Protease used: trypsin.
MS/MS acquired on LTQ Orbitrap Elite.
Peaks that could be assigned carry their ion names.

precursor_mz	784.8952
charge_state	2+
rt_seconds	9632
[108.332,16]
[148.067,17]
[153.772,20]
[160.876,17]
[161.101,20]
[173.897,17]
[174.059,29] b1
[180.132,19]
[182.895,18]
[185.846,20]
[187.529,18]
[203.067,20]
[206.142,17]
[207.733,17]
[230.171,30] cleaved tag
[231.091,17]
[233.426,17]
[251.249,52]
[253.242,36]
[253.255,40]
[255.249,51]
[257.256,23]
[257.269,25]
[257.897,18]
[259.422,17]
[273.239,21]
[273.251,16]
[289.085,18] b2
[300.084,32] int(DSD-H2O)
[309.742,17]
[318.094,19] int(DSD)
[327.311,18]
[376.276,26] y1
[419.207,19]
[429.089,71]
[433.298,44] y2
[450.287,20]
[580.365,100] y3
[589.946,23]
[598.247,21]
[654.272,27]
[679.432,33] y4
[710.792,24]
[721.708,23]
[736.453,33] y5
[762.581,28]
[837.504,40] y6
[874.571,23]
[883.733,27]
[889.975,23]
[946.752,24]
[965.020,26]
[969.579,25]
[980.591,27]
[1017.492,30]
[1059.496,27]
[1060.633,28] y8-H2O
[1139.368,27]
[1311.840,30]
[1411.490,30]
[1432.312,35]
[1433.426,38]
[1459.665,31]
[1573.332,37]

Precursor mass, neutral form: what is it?
1567.776 Da, which is the difference m/z − 1.00728 multiplied by 2.

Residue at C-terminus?
It is lysine (K).

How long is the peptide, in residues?
Peptide length = 12 residues.

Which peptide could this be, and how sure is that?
{"(+42.01)-MDSDQITGVFGK(+229.16)": "99%"}

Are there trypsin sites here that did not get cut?
No site was missed.

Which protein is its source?
Acylamino-acid-releasing enzyme (A0A3Q2E0N8), residues 1 to 12 (other genes whose proteins hold it: 1).